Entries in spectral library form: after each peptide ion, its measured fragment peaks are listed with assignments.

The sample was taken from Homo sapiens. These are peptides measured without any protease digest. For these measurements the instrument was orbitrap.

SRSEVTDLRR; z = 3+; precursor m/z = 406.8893
<pre>
    86.097/51 (immonium L/I)
    104.054/10
    110.072/59
    112.088/17 (immonium R-NH3)
    120.081/12
    129.103/60
    130.066/31
    132.081/12
    136.076/163
    147.113/11
    150.059/12
    159.092/115
    170.060/16
    173.082/18
    175.119/64 (y1)
    182.082/16
    214.142/21 (y3-NH3 2+)
    217.083/11
    221.077/17
    226.119/13
    246.124/21
    253.166/19
    257.093/47
    259.075/17
    270.193/13
    274.119/60
    288.203/13
    343.184/14
    347.180/11
    349.217/11
    361.195/16
    362.135/28
    371.179/59
    389.190/195
    390.131/97
    427.278/12 (y3-NH3)
    444.305/741 (y3)
    453.221/17
    460.216/53 (b4)
    522.775/18 (b9 2+)
    529.272/12
    542.306/14 (y4-NH3)
    559.284/20 (b5)
    643.353/12 (y5-NH3)
    654.270/19
    689.283/23
    703.373/24
    722.297/39
    738.402/86
    740.308/75
    759.447/35 (y6)
    775.360/298 (b7)
    796.497/42
    813.518/88
    831.469/20
    847.465/141
    875.460/228
    975.523/98 (y8)
    1056.535/24
    1062.552/24
    1200.647/37
    1218.661/999 (p)
</pre>
Est. probability: 99%